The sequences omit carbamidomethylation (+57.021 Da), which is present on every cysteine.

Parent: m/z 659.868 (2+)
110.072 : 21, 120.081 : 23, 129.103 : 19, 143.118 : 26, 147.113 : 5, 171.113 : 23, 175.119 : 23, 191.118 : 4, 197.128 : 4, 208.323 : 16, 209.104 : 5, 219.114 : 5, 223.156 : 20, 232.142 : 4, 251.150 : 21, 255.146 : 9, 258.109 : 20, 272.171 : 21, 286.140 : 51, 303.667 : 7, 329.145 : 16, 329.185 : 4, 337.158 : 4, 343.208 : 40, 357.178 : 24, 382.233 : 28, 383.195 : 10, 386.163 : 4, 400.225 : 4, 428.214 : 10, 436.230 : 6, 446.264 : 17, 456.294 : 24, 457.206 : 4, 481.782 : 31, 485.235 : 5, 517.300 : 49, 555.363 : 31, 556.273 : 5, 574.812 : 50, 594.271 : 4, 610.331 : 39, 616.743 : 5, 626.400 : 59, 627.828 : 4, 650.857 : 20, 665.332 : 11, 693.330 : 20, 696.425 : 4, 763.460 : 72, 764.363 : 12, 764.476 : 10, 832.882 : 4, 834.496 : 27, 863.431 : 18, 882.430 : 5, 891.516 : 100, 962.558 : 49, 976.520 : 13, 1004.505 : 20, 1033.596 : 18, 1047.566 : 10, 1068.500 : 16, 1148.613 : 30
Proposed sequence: VADAAGAHAVIAPR - high
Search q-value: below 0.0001; Protein match: 23S rRNA (guanosine-2'-O-)-methyltransferase RlmB (rlmB, A0A1B4LB64); Position in protein: 116-129
Peak identities:
ion	m/z
immonium H	110.072
a2	143.118
b2	171.113
y1	175.119
int AH	209.104
y2-NH3	255.146
int ADA	258.109
y2	272.171
b3	286.140
int ADAA	329.145
a4	329.185
y3	343.208
b4	357.178
y7 2+	382.233
b5	428.214
y9 2+	446.264
y4	456.294
y10 2+	481.782
b6	485.235
y11 2+	517.300
y5	555.363
b7	556.273
y12 2+	574.812
y13 2+	610.331
y6	626.400
prec-H2O 2+	650.857
b8	693.330
y7	763.460
b9	764.363
y8	834.496
b10	863.431
y9	891.516
y10	962.558
b11	976.520
y11	1033.596
b12	1047.566
y12	1148.613

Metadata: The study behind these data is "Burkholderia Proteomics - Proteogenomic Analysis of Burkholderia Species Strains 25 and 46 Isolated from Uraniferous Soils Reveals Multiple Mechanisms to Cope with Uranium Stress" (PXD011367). Taxon: Burkholderia sp. H5.7(2011). Sample details: strain: SRS-46; genome: SAMN08567954; material: cells; treatment: uranyl nitrate; dose: 1000 µM uranium; time: 1 day; medium: 4 M medium with 0.04% yeast extract. Digest: trypsin. The data come from Q Exactive.